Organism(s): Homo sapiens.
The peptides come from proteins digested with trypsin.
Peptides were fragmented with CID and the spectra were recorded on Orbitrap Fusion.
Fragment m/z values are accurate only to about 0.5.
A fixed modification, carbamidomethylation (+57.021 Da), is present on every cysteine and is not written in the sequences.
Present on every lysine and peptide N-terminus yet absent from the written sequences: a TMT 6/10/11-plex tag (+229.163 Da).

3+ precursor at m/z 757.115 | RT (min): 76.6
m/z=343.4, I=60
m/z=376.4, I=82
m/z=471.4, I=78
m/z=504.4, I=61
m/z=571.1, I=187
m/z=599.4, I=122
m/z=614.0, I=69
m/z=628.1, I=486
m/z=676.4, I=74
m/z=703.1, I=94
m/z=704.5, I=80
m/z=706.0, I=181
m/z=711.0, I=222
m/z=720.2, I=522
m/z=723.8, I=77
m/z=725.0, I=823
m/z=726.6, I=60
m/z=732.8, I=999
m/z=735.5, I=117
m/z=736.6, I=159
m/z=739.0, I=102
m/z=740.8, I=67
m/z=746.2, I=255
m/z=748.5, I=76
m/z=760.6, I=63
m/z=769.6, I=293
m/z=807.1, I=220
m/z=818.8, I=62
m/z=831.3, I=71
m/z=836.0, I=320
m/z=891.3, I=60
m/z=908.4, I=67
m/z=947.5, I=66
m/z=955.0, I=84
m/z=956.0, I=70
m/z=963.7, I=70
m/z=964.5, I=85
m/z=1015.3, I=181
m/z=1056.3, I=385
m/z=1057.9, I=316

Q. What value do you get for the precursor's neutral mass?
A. Multiplying (m/z − 1.00728) by 3 gives a neutral mass of 2268.323 Da.

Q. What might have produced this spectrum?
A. IQQPSKNPSVPMQK [confident]

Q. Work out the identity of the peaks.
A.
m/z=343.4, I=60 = b1
m/z=376.4, I=82 = y1
m/z=471.4, I=78 = b2
m/z=504.4, I=61 = y2
m/z=571.1, I=187 = b6(2+)
m/z=599.4, I=122 = b3
m/z=614.0, I=69 = unassigned
m/z=628.1, I=486 = b7(2+)
m/z=676.4, I=74 = b8(2+)
m/z=703.1, I=94 = unassigned
m/z=704.5, I=80 = unassigned
m/z=706.0, I=181 = unassigned
m/z=711.0, I=222 = b9-H2O(2+)
m/z=720.2, I=522 = b9(2+)
m/z=723.8, I=77 = unassigned
m/z=725.0, I=823 = unassigned
m/z=726.6, I=60 = unassigned
m/z=732.8, I=999 = unassigned
m/z=735.5, I=117 = unassigned
m/z=736.6, I=159 = unassigned
m/z=739.0, I=102 = unassigned
m/z=740.8, I=67 = unassigned
m/z=746.2, I=255 = unassigned
m/z=748.5, I=76 = unassigned
m/z=760.6, I=63 = b10-H2O(2+)
m/z=769.6, I=293 = b10(2+)
m/z=807.1, I=220 = unassigned
m/z=818.8, I=62 = unassigned
m/z=831.3, I=71 = unassigned
m/z=836.0, I=320 = y11(2+)
m/z=891.3, I=60 = unassigned
m/z=908.4, I=67 = unassigned
m/z=947.5, I=66 = b13(2+)
m/z=955.0, I=84 = y13-H2O(2+)
m/z=956.0, I=70 = unassigned
m/z=963.7, I=70 = unassigned
m/z=964.5, I=85 = y13(2+)
m/z=1015.3, I=181 = unassigned
m/z=1056.3, I=385 = unassigned
m/z=1057.9, I=316 = unassigned

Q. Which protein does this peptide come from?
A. Glycylpeptide N-tetradecanoyltransferase 2 (NMT2, O60551), residues 77 to 90.